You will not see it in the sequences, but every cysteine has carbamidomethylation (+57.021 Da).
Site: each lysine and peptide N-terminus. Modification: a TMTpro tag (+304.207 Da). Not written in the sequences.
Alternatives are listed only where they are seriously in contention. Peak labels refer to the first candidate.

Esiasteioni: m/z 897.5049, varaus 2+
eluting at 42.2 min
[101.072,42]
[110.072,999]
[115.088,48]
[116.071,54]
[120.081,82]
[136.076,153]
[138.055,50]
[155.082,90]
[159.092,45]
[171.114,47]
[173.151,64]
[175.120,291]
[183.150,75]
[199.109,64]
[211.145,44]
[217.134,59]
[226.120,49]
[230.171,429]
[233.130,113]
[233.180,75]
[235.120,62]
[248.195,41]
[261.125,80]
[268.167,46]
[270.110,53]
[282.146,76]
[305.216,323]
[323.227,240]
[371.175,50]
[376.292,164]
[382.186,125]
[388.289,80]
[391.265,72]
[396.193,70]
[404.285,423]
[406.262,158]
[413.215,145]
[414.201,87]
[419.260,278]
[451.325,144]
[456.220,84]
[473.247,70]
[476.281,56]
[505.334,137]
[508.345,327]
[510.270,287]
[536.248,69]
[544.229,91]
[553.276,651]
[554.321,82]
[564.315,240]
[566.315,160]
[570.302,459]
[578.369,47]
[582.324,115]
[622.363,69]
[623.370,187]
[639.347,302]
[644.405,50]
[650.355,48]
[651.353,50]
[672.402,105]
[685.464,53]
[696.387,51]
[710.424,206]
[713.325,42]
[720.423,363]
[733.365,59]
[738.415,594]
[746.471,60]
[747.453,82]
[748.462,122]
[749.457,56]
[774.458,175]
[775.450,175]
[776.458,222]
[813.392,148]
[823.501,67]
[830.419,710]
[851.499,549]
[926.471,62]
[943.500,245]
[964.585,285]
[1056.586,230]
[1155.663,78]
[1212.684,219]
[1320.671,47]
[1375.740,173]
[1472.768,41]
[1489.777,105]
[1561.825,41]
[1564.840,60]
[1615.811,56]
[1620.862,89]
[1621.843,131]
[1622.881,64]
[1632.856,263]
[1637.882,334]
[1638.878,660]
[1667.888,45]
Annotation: 175.12 y1 | 473.25 y4 | 570.30 y5 | 733.37 y6 | 830.42 y7 | 943.50 y8 | 1056.59 y9 | 1155.66 y10 | 1212.68 y11 | 1375.74 y12 | 419.26 b1 | 582.32 b2 | 639.35 b3 | 738.42 b4 | 851.50 b5 | 964.59 b6 | 456.22 y4-NH3 | 553.28 y5-NH3 | 813.39 y7-NH3 | 926.47 y8-NH3 | 564.32 b2-H2O | 391.27 a1 | 710.42 a4 | 823.50 a5 | 282.15 int PPS | 136.08 imm. Y | 305.22 whole tag
Best hit: NYGVIIPYPPSNR 0.99
Modified residues: only the fixed ones | Formula: C77[13C]7H129N19[15N]2O22 | Intensity explained: 42% | Bonds covered: 10 of 12 | Protein match: Cytoplasmic FMR1-interacting protein 2 (Cyfip2, Q5SQX6) | Neutral mass: 1792.995 Da

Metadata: Source species: Mus musculus. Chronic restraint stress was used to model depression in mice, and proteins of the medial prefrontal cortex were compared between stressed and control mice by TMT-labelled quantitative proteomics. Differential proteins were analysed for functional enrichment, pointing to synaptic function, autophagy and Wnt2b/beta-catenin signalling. Sample conditions: material: medial prefrontal cortex. Digestion of the proteins employed trypsin. Instrument of acquisition: Orbitrap Fusion Lumos.